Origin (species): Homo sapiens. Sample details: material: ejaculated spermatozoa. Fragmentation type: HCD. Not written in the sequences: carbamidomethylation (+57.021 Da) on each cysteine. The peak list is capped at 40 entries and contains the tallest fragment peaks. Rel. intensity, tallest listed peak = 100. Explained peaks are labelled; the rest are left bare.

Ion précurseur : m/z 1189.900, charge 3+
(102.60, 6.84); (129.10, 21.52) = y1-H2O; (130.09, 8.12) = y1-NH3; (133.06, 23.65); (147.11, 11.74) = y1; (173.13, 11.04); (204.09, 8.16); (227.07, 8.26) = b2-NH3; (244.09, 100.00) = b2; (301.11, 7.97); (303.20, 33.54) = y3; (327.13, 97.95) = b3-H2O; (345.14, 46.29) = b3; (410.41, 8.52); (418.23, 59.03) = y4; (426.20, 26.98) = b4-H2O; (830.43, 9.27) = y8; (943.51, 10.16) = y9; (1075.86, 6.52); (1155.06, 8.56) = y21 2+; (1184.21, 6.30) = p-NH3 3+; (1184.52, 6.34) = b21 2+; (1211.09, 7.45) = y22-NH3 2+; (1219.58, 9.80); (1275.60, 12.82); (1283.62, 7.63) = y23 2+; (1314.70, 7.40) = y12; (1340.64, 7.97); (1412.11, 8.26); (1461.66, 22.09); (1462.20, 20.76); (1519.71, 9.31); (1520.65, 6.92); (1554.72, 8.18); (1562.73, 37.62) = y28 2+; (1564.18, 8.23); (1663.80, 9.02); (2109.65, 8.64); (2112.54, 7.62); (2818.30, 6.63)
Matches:
1. DQTVSDNELQEMSNQGSKYVNKEIQNAVN(deam)GVK | 0.90
Elemental formula: C147H239N43O58S
Monoisotopic mass: 3566.6795 Da
Matched intensity: 70%
Bonds covered: 12 of 31
Source protein: Clusterin (CLU, P10909)
Protein positions: 23-54
Species: Homo sapiens
Observed mass: 3566.678 Da